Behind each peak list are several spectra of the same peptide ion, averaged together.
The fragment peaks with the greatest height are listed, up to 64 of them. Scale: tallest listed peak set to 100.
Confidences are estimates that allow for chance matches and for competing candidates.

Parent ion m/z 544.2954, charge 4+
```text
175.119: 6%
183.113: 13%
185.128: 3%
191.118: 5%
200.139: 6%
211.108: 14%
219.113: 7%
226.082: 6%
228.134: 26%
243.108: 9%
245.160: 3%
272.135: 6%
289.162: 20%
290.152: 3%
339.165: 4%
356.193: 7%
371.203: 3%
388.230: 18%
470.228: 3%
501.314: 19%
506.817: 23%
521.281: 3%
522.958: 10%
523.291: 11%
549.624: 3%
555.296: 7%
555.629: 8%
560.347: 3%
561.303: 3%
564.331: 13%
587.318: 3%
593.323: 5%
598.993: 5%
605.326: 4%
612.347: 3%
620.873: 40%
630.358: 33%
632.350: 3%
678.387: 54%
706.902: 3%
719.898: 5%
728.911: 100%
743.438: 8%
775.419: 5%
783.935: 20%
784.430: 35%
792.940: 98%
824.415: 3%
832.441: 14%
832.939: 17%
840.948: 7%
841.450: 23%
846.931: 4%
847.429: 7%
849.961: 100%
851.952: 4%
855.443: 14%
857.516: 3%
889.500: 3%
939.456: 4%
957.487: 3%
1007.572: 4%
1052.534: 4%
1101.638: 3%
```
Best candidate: M[Oxidation]SKINQTDIDRLIELVGGR, 99%
PTMs: oxidation on M1; Theoretical neutral mass: 2173.1525 Da; Protein match: PTS system trehalose-specific EIIBC component (treB, P36672); Protein positions: 2-20; Taxon: Escherichia coli; Order not shown by the fragments: M1-I4, R11-L12
Peaks accounted for:
```text
175.119: 6% = y1
183.113: 13% = ?
185.128: 3% = ?
191.118: 5% = ?
200.139: 6% = internal-IN-CO
211.108: 14% = ?
219.113: 7% = ?
226.082: 6% = ?
228.134: 26% = internal-IN
243.108: 9% = internal-NQ
245.160: 3% = ?
272.135: 6% = y3-NH3
289.162: 20% = y3
290.152: 3% = ?
339.165: 4% = ?
356.193: 7% = internal-INQ
371.203: 3% = y4-NH3
388.230: 18% = y4
470.228: 3% = ?
501.314: 19% = y5
506.817: 23% = y9^2
521.281: 3% = ?
522.958: 10% = ?
523.291: 11% = ?
549.624: 3% = ?
555.296: 7% = ?
555.629: 8% = ?
560.347: 3% = ?
561.303: 3% = ?
564.331: 13% = y10^2
587.318: 3% = ?
593.323: 5% = ?
598.993: 5% = ?
605.326: 4% = ?
612.347: 3% = y6-H2O
620.873: 40% = y11^2
630.358: 33% = y6
632.350: 3% = ?
678.387: 54% = y12^2
706.902: 3% = ?
719.898: 5% = y13-H2O^2
728.911: 100% = y13^2
743.438: 8% = y7
775.419: 5% = ?
783.935: 20% = y14-H2O^2
784.430: 35% = y14-NH3^2
792.940: 98% = y14^2
824.415: 3% = ?
832.441: 14% = ?
832.939: 17% = ?
840.948: 7% = y15-H2O^2
841.450: 23% = y15-NH3^2
846.931: 4% = ?
847.429: 7% = ?
849.961: 100% = y15^2
851.952: 4% = ?
855.443: 14% = ?
857.516: 3% = ?
889.500: 3% = ?
939.456: 4% = ?
957.487: 3% = ?
1007.572: 4% = ?
1052.534: 4% = ?
1101.638: 3% = ?
```

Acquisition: The sample was sourced from Escherichia coli. For these spectra the fragmentation method was HCD.